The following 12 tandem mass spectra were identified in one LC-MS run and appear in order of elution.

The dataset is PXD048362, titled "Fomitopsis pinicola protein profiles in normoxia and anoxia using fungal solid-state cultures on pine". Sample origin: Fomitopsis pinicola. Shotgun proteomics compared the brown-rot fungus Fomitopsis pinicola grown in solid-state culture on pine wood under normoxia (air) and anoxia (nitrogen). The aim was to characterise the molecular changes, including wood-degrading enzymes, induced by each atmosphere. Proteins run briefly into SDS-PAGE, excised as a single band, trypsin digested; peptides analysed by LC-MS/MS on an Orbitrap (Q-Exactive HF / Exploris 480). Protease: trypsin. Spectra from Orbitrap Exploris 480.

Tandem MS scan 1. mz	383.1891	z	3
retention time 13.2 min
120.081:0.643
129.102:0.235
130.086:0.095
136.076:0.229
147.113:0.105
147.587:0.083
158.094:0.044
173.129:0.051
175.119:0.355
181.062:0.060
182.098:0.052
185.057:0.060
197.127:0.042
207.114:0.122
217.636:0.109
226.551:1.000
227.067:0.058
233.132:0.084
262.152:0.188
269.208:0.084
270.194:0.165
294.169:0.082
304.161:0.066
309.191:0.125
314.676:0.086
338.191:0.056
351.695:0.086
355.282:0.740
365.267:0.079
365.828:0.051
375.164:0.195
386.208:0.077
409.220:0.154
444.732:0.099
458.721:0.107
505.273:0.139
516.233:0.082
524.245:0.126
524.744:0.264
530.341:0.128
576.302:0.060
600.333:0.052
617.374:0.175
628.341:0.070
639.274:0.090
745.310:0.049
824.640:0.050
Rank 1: VC(cam)ADRIEER, probability 99%
Monoisotopic mass: 1146.5452 Da
Precursor mass error: +0.3 ppm
From protein: tRNA ligase (FOMPIDRAFT_1111366, S8ESC6)
Observed mass: 1146.545 Da
Marked peaks:
- y1-NH3, 158.094
- y1, 175.119
- y2, 304.161
- y5++, 351.695
- y7++, 444.732
- y8-NH3++, 516.233
- y8++, 524.744

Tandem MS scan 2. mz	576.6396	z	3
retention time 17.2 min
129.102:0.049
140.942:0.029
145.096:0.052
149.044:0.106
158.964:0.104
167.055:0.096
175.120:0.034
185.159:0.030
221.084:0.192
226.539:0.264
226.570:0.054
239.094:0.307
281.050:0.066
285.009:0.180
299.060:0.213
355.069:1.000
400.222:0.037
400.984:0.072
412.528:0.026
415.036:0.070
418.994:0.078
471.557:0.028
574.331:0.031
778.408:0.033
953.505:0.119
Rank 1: ATGGTGTKTPGPGAQSALR, probability 90%
Monoisotopic mass: 1726.8962 Da
Precursor mass error: +0.4 ppm
Observed mass: 1726.897 Da
Marked peaks:
- a2, 145.096
- y1, 175.120
- y8++, 400.222
- y5, 574.331
- y17++, 778.408
- y10, 953.505

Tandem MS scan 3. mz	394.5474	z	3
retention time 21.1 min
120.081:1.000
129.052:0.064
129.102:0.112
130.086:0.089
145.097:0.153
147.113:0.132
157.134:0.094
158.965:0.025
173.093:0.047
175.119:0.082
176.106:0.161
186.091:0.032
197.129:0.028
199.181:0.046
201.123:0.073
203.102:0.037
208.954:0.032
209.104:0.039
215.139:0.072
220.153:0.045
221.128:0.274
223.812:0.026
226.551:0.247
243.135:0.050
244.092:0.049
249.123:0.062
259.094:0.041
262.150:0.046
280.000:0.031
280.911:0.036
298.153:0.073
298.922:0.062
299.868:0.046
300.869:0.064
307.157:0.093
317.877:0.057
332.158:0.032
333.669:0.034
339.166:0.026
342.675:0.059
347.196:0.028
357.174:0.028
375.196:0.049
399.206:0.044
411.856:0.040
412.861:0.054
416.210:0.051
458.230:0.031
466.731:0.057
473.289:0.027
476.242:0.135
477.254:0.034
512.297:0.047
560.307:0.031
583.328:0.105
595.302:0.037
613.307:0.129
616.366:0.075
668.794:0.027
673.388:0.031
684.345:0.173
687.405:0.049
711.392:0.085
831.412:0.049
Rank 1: LEEVQALHSR, probability 90%
Monoisotopic mass: 1180.6200 Da
Precursor mass error: +0.3 ppm
From protein: Zn(2)-C6 fungal-type domain-containing protein (FOMPIDRAFT_1031471, S8E4X6)
Observed mass: 1180.620 Da
Marked peaks:
- y1, 175.119
- a2, 215.139
- b2, 243.135
- y2, 262.150
- y6-H2O++, 347.196
- y3, 399.206
- y4, 512.297
- y5, 583.328
- y6, 711.392

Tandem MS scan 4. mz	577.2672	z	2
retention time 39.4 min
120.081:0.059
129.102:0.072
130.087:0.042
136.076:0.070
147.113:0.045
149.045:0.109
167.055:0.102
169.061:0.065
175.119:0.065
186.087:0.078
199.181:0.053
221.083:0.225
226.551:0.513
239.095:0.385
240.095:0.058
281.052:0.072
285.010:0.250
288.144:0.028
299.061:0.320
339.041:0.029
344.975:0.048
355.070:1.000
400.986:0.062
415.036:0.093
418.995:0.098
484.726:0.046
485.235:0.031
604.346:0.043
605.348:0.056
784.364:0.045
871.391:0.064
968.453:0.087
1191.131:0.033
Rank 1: GQPSDGGFGFGK, probability 90%
Monoisotopic mass: 1152.5200 Da
Precursor mass error: -0.1 ppm
Observed mass: 1152.520 Da
Marked peaks:
- immonium F, 120.081
- y1-H2O, 129.102
- y1-NH3, 130.087
- y1, 147.113
- b2-NH3, 169.061
- b2, 186.087
- y10++, 484.726
- y8, 784.364
- y9, 871.391
- y10, 968.453

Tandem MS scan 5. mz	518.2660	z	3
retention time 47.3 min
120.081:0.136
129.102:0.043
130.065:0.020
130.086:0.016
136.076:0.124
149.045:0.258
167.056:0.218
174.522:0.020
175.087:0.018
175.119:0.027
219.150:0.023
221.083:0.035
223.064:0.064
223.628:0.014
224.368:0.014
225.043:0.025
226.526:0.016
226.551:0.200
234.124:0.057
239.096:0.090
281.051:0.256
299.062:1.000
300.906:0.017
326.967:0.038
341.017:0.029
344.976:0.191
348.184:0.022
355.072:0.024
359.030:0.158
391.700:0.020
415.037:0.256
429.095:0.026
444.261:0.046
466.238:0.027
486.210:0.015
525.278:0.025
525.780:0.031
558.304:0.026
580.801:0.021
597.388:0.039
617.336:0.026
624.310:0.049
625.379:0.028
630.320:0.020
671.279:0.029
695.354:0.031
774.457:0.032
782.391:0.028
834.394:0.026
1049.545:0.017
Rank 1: NFLEGPLSHNPATR, probability 90%
Monoisotopic mass: 1551.7794 Da
Precursor mass error: -2.1 ppm
From protein: Oxaloacetate acetylhydrolase (FOMPIDRAFT_1049706, S8FQ07)
Observed mass: 1551.776 Da
Marked peaks:
- immonium F, 120.081
- y1, 175.119
- a2, 234.124
- y6++, 348.184
- y7++, 391.700
- y4, 444.261
- y10++, 525.278
- y10++ isotope, 525.780
- y5, 558.304
- y11-H2O++, 580.801
- b12-H2O++, 630.320
- y6, 695.354
- y7, 782.391
- y10, 1049.545

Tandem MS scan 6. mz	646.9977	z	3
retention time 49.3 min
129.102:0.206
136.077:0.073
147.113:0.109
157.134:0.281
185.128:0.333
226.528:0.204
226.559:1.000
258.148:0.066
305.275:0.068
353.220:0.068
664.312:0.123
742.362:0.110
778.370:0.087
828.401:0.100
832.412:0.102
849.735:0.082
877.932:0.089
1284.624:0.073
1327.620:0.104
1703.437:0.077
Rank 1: IAVTAGVGSDHVDLDAAAEK, probability 90%
Monoisotopic mass: 1937.9694 Da
Precursor mass error: +0.9 ppm
From protein: Formate dehydrogenase (FOMPIDRAFT_1168917, S8F027)
Observed mass: 1937.971 Da
Marked peaks:
- y1-H2O, 129.102
- y1, 147.113
- a2, 157.134
- b2, 185.128
- y2-H2O, 258.148
- y13++, 664.312
- y15++, 742.362
- y17++, 828.401
- y8, 832.412
- y18++, 877.932
- y13, 1327.620

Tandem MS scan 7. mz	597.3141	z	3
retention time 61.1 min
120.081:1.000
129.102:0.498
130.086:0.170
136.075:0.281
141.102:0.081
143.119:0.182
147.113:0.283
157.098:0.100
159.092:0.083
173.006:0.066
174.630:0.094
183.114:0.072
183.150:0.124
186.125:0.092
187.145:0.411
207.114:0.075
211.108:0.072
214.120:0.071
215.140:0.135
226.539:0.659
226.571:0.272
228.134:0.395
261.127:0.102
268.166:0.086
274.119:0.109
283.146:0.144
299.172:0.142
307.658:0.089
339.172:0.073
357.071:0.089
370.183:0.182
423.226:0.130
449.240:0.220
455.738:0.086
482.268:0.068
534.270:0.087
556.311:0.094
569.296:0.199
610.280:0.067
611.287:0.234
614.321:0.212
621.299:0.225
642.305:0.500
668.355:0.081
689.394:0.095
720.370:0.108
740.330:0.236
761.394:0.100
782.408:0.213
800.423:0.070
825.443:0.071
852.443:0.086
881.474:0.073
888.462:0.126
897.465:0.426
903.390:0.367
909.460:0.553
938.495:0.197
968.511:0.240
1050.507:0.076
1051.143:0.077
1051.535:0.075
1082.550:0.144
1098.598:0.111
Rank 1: C(cam)DRPIPLGVNVSSFTK, probability 99%
Monoisotopic mass: 1788.9193 Da
Precursor mass error: +0.7 ppm
From protein: DNA sliding clamp PCNA (FOMPIDRAFT_1168664, S8DW16)
Observed mass: 1788.920 Da
Marked peaks:
- immonium F, 120.081
- y1-H2O, 129.102
- y1-NH3, 130.086
- y1, 147.113
- internal-PLG, 268.166
- b6++, 370.183
- y4, 482.268
- y5, 569.296
- b5, 642.305
- y6, 668.355
- y7, 782.408
- b7, 852.443
- y8, 881.474
- b8, 909.460
- y9, 938.495
Likely co-fragmented peptide: GSFYEGMFEK/2 at m/z 597.76, with y3 423.226, y5 611.287, y6 740.330, y7 903.390

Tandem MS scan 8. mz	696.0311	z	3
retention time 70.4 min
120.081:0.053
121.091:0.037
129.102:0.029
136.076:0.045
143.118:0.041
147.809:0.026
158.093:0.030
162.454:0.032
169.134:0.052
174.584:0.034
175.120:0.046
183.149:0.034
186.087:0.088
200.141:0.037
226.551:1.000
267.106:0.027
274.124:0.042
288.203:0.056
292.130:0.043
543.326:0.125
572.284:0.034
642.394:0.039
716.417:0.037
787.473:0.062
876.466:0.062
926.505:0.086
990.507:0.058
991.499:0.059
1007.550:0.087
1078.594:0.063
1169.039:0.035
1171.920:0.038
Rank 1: ANIC(cam)IITNPVNSM(ox)VPIASR, probability 90%
Monoisotopic mass: 2085.0711 Da
Precursor mass error: +0.2 ppm
From protein: malate dehydrogenase (FOMPIDRAFT_1152597, S8DUW8)
Observed mass: 2085.071 Da
Marked peaks:
- a2, 158.093
- y1, 175.120
- b2, 186.087
- y5, 543.326
- b5, 572.284
- y6, 642.394
- y8, 876.466
- y9-CH4SO, 926.505
- y9, 990.507

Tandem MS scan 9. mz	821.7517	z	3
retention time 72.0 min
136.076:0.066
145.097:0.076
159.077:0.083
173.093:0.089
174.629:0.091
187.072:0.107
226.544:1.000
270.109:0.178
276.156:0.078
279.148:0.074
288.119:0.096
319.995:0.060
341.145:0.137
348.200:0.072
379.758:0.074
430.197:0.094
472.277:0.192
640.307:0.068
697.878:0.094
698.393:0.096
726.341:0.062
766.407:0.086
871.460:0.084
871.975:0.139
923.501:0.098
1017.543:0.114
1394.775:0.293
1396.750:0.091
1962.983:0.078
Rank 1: DATAAYEPIHPPDAITTNLPVEK, probability 90%
Monoisotopic mass: 2462.2329 Da
Precursor mass error: +0.1 ppm
From protein: L-lactate dehydrogenase (cytochrome) (FOMPIDRAFT_1023784, S8EAU3)
Observed mass: 2462.233 Da
Marked peaks:
- immonium Y, 136.076
- internal-AT-CO, 145.097
- a2, 159.077
- internal-AT, 173.093
- b2, 187.072
- b3-H2O, 270.109
- y2, 276.156
- b3, 288.119
- b4-H2O, 341.145
- b5, 430.197
- y4, 472.277
- y13++, 697.878
- y14++, 766.407
- y18++, 1017.543
- y13, 1394.775

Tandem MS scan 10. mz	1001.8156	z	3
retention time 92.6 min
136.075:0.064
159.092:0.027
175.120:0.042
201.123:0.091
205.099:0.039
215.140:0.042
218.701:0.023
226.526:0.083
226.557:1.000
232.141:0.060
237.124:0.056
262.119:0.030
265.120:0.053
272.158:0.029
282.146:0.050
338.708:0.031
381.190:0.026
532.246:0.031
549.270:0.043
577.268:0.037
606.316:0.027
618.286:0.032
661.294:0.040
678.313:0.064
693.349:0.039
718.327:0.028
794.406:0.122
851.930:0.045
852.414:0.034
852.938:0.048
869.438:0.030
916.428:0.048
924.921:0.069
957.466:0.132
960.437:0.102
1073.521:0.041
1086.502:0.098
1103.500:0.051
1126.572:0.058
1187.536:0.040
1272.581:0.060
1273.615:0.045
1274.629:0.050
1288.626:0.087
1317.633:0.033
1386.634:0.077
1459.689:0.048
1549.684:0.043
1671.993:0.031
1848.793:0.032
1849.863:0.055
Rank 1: GFGFVTYSSGLEAQSAITNLNEQELDGR, probability 90%
Monoisotopic mass: 3002.4258 Da
Precursor mass error: -0.3 ppm
From protein: RRM domain-containing protein (FOMPIDRAFT_1022753, S8FWH4)
Observed mass: 3002.425 Da
Marked peaks:
- immonium Y, 136.075
- y1, 175.120
- b2, 205.099
- y2, 232.141
- b3, 262.119
- y8, 960.437
- y9, 1073.521
- y11, 1288.626

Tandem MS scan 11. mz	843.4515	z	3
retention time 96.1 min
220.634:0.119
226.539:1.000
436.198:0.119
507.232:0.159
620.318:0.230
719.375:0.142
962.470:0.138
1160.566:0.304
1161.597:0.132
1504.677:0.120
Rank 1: GLGLELTTQLIAASPTNEVIATC(cam)R, probability 90%
Monoisotopic mass: 2527.3316 Da
Precursor mass error: +0.4 ppm
From protein: NAD-binding protein (FOMPIDRAFT_61833, S8FC83)
Observed mass: 2527.333 Da
Marked peaks:
- y3, 436.198
- y4, 507.232
- y5, 620.318
- y6, 719.375
- y8, 962.470
- y10, 1160.566

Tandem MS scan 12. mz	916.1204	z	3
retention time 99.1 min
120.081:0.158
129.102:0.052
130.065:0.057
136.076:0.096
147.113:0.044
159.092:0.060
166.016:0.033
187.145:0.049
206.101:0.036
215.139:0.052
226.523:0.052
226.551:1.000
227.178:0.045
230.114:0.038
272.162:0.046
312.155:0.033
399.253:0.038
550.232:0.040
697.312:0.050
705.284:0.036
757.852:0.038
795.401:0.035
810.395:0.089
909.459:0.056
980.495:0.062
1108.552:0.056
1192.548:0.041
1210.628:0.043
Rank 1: LDTLC(cam)DLYETVTITQAVIFC(cam)NTR, probability 90%
Monoisotopic mass: 2745.3354 Da
Precursor mass error: +1.5 ppm
Observed mass: 2745.339 Da
Marked peaks:
- immonium F, 120.081
- immonium Y, 136.076
- b3-H2O, 312.155
- y4, 550.232
- y5, 697.312
- y6, 810.395
- y7, 909.459
- y8, 980.495
- y9, 1108.552